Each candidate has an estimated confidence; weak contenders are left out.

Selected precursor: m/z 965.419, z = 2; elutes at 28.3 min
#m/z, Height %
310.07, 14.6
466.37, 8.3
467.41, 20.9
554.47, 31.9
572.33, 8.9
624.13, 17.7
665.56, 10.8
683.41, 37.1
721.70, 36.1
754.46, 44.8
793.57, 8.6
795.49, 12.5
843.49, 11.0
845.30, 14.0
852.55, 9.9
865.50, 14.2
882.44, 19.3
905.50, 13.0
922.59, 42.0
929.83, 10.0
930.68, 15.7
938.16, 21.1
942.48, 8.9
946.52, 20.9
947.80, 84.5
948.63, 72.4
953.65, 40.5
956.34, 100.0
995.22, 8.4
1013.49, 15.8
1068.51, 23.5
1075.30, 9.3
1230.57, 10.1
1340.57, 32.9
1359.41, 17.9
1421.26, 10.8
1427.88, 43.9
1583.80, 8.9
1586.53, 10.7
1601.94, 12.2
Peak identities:
- y2+, 310.07
- y4+, 554.47
- b6-H2O+, 572.33
- y5+, 683.41
- y6+, 754.46
- y16++ or b9-NH3+, 845.30
- y7-NH3+, 865.50
- y7+, 882.44
- y8+, 953.65
- prec-H2O++, 956.34
- y9+, 1068.51
- b13-NH3+, 1230.57
- y12+, 1340.57
- y13+, 1427.88
- y15-H2O+, 1583.80
- y15+, 1601.94
Rank 1: QLSSSSGNTDAQAEEDER[Label:13C(6)]
ID confidence: 99%
Mods: a heavy SILAC label on R18 | Molecular formula: C67[13C]6H118N24O37 | Explained intensity: 48% | Cleavages seen: 10 of 17 | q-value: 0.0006 | From protein: CAP-Gly domain-containing linker protein 1 (Clip1, Q922J3) | Location: 1253-1270 | Protein's organism: Mus musculus

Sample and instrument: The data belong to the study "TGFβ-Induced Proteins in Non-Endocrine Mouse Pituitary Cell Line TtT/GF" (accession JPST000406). This sample is of Mus musculus origin. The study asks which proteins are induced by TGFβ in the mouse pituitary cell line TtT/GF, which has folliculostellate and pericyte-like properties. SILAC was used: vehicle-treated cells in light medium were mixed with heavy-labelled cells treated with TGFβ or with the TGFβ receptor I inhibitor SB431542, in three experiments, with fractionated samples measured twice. Experimental condition: strain: TtT/GF; material: cultured cells; silac mix: vehicle (light) and SB431542 TGFβ receptor I inhibitor (heavy); fraction: fraction 1. Protease for the digest: trypsin. Acquisition instrument: LTQ Orbitrap. Low-resolution MS/MS; allow 0.5 m/z on fragment masses.